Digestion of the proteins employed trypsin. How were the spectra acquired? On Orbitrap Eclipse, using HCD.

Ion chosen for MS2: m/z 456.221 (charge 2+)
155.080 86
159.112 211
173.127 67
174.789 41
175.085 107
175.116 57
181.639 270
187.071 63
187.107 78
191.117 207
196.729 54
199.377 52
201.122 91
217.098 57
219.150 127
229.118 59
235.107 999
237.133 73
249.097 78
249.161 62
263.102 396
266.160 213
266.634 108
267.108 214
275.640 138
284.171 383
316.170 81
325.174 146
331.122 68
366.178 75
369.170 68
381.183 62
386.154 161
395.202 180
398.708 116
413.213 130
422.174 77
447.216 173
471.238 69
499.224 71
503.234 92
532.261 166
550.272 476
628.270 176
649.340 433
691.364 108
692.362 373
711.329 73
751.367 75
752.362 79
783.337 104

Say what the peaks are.
284.171  y2
413.213  y3
550.272  y4
275.640  y4 2+
649.340  y5
325.174  y5 2+
398.708  y6 2+
263.102  b2
499.224  b4
628.270  b5
266.160  y2-H2O
395.202  y3-H2O
532.261  y4-H2O
266.634  y4-H2O 2+
316.170  y5-H2O 2+
235.107  a2
447.216  precursor-H2O 2+
237.133  internal-VH
249.097  internal-HE-H2O
267.108  internal-HE
366.178  internal-VHE
503.234  internal-VHEH

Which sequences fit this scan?
- DFVHEHK (prob. 0.98)